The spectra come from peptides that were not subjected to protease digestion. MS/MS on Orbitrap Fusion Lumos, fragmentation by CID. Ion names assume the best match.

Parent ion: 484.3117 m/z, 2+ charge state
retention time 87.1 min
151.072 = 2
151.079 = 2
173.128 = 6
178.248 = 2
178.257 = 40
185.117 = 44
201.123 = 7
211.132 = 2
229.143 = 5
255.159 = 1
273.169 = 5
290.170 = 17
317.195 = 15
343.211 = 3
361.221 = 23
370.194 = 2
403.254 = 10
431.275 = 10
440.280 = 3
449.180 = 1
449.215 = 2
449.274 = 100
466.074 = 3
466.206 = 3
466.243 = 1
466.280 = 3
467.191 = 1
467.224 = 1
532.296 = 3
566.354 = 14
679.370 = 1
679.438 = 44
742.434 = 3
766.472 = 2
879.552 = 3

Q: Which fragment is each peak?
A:
566.354,b5
679.438,b6
766.472,b7
879.552,b8

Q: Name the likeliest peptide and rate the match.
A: LLPLELSLA-(-0.98) (probable)

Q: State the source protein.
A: Draxin (DRAXIN, Q8NBI3), residues 17 to 25.

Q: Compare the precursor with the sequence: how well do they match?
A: Expected m/z 484.3130; deviation -2.6 ppm.

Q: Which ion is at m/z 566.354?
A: Peak m/z 566.354 -> b5: the first 5 residues (LLPLE), charge 1+.

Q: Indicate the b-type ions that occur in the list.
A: b5, b6, b7 and b8.